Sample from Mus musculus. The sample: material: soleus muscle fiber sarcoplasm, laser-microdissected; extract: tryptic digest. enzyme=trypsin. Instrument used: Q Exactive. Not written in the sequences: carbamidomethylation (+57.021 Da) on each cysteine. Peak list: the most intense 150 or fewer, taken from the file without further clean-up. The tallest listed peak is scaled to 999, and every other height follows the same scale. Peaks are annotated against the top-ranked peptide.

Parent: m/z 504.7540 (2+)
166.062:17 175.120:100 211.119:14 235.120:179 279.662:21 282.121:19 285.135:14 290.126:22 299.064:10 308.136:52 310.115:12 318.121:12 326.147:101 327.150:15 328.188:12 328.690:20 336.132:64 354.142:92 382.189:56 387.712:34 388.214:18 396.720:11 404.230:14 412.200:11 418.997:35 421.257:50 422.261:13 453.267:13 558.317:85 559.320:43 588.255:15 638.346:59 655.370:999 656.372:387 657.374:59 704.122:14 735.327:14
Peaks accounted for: {"175.120": "y1 +R", "421.257": "y3 +FV", "558.317": "y4 +H", "279.662": "y4²⁺", "655.370": "y5 +P", "328.188": "y5²⁺", "396.720": "y6²⁺ +H", "354.142": "b3 +[+27.9949]-STH", "588.255": "b5 +PH", "735.327": "b6 +F", "404.230": "y3-NH3", "638.346": "y5-NH3", "336.132": "b3-H2O", "326.147": "a3", "235.120": "internal-HP", "285.135": "internal-HF", "382.189": "internal-PHF", "327.150": "a3 M+1", "422.261": "y3 M+1", "559.320": "y4 M+1", "656.372": "y5 M+1", "657.374": "y5 M+2"}
Plausible peptides: {"[+27.9949]-STHPHFVR": "moderate", "S[+27.9949]THPHFVR": "very low", "ST[+27.9949]HPHFVR": "very low"}
Neutral mass: 1007.493 Da